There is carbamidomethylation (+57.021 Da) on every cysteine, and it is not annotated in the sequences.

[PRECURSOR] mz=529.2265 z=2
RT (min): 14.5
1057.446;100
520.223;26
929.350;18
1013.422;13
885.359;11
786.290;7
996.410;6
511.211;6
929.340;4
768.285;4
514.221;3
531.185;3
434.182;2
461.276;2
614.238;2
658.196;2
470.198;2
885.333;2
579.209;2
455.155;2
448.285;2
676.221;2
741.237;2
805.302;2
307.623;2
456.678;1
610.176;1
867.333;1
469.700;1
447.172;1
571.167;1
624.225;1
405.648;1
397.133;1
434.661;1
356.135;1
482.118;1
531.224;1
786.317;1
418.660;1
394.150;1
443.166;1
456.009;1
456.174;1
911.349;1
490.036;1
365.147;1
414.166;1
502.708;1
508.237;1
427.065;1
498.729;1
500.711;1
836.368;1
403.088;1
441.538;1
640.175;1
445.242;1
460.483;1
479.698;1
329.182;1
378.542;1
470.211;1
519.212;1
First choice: TAVGDDSGLGK, carrying a calcium ion in place of two protons (+37.947 Da) at an undetermined site
Confidence: strong
Species: Caulobacter vibrioides
Measured neutral mass: 1056.438 Da
Fragment ions:
1057.446;100 (p)
520.223;26 (p-H2O++)
929.350;18 (unknown)
1013.422;13 (unknown)
885.359;11 (y9)
786.290;7 (y8)
996.410;6 (unknown)
511.211;6 (unknown)
929.340;4 (unknown)
768.285;4 (y8-H2O)
514.221;3 (unknown)
531.185;3 (unknown)
434.182;2 (y9-H2O++)
461.276;2 (y5)
614.238;2 (y6)
658.196;2 (unknown)
470.198;2 (y10-NH3++)
885.333;2 (unknown)
579.209;2 (unknown)
455.155;2 (unknown)
448.285;2 (unknown)
676.221;2 (unknown)
741.237;2 (b8)
805.302;2 (unknown)
307.623;2 (y6++)
456.678;1 (unknown)
610.176;1 (unknown)
867.333;1 (unknown)
469.700;1 (y10-H2O++)
447.172;1 (unknown)
571.167;1 (unknown)
624.225;1 (unknown)
405.648;1 (unknown)
397.133;1 (unknown)
434.661;1 (unknown)
356.135;1 (y7-H2O++)
482.118;1 (unknown)
531.224;1 (unknown)
786.317;1 (unknown)
418.660;1 (unknown)
394.150;1 (unknown)
443.166;1 (unknown)
456.009;1 (unknown)
456.174;1 (unknown)
911.349;1 (b10)
490.036;1 (unknown)
365.147;1 (y7++)
414.166;1 (unknown)
502.708;1 (unknown)
508.237;1 (unknown)
427.065;1 (unknown)
498.729;1 (unknown)
500.711;1 (unknown)
836.368;1 (unknown)
403.088;1 (unknown)
441.538;1 (unknown)
640.175;1 (unknown)
445.242;1 (unknown)
460.483;1 (unknown)
479.698;1 (unknown)
329.182;1 (b4)
378.542;1 (unknown)
470.211;1 (unknown)
519.212;1 (unknown)

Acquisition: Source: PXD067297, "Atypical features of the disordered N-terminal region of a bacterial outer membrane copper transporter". Sample from Caulobacter vibrioides NA1000. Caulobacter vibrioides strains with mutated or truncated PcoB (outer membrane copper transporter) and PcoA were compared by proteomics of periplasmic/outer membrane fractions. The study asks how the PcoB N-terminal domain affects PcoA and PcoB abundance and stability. Digest: trypsin. The instrument was timsTOF Pro.